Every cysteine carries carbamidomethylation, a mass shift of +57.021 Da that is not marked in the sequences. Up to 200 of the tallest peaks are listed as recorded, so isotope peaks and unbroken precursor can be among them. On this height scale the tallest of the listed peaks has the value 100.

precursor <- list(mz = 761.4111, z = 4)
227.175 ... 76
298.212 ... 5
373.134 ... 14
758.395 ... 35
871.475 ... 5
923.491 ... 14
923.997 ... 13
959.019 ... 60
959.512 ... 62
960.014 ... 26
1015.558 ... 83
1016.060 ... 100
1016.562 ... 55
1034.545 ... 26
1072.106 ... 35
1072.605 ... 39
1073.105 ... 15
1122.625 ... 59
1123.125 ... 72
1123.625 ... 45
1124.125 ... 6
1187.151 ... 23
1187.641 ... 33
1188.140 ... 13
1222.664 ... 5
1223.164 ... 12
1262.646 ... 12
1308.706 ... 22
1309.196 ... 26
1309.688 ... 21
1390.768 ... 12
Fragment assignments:
758.395	y6
871.475	y7
1034.545	y8
1262.646	y10
1390.768	y11
923.491	y15²⁺
959.019	y16²⁺
1015.558	y17²⁺
1072.106	y18²⁺
1122.625	y19²⁺
1187.151	y20²⁺
1222.664	y21²⁺
1308.706	y23²⁺
227.175	b2
298.212	b3
373.134	internal AEGD
923.997	y15²⁺ isotope
1016.060	y17²⁺ isotope
1016.562	y17²⁺ 2nd isotope
1072.605	y18²⁺ isotope
1073.105	y18²⁺ 2nd isotope
1123.125	y19²⁺ isotope
1123.625	y19²⁺ 2nd isotope
1124.125	y19²⁺ 3rd isotope
1223.164	y21²⁺ isotope
Putative IDs:
#1 LIAEGDAETILANELVKEVYLGHEFRL	firm, 99%
Molecular formula: C138H220N34O43
Calculated mass: 3041.6074 Da
Error: +2.6 ppm
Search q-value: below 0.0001
From protein: Lipopolysaccharide export system ATP-binding protein LptB (lptB, P20162)

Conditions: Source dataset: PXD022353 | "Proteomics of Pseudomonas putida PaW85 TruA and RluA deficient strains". Species of origin: Pseudomonas putida KT2440. Sample details: strain: PaW85 (KT2440 isogenic); material: whole cells; genotype: rluA deletion; medium: M9 glucose + casamino acids; time: mid-log phase. The sample was digested using trypsin. The mass spectrometer used for acquisition was LTQ Orbitrap XL.